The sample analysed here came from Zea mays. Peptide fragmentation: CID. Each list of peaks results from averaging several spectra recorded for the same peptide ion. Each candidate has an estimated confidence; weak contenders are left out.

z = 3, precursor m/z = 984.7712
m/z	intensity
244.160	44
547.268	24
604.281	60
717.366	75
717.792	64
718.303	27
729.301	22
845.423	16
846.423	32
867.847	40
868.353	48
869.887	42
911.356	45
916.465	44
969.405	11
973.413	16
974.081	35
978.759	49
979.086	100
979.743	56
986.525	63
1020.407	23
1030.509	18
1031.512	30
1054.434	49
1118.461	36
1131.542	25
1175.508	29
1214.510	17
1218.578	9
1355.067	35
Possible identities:
* NANSHFGPSGSSAGYGDQSTNAQLGSTDPK (strong)
Mods: none
Molecular formula: C121H182N38O49
Theoretical neutral mass: 2951.2918 Da
Share of listed intensity explained: 74%
Order not shown by the fragments: N1-G10, S11-A13, G14-Y15, G16-Q18, S26-D28, P29-K30
Assigned peaks:
979.086  precursor-NH3+++
717.366  y7
717.792  b15++
604.281  y6
1054.434  b22++
978.759  precursor-H2O+++
868.353  b18++ 13C
911.356  b19++
244.160  y2
916.465  y9
869.887  y17++
867.847  b18++
1118.461  b23++
1355.067  b28++
718.303  b15++ 13C
1131.542  y11
547.268  y5
1030.509  y10
1214.510  b13
845.423  y8
969.405  b10
1218.578  y12